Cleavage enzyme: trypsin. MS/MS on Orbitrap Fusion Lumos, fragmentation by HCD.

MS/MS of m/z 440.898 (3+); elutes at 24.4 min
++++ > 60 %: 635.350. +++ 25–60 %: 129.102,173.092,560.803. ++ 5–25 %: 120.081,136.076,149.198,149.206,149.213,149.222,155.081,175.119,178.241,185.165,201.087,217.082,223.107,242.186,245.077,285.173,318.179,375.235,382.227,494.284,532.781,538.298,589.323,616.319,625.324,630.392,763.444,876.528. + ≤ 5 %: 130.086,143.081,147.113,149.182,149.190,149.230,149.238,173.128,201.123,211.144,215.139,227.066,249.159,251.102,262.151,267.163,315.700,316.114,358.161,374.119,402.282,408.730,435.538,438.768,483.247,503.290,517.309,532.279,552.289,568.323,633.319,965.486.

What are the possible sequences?
AEDEIKPYISR
Reliability: firm, 99%

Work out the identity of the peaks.
635.350 y5+, 173.092 a2+, 560.803 y9++, 763.444 y6+, 245.077 ED internal, 201.087 b2+, 382.227 y6++, 175.119 y1+, 318.179 y5++, 625.324 y10++, 616.319 y10-H2O++, 538.298 y4+, 136.076 immonium Y, 876.528 y7+, 242.186 IK internal, 375.235 y3+, 494.284 y8-H2O++, 217.082 ED-CO internal, 262.151 y2+, 438.768 y7++, 173.128 IS-CO internal, 374.119 EDE internal, 316.114 b3+, 503.290 y8++, 227.066 ED-H2O internal, 201.123 IS internal, 552.289 y9-NH3++, 358.161 DEI internal

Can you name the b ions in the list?
b2 and b3.

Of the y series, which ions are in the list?
y1, y2, y3, y4, y5, y6, y7, y8, y9 and y10.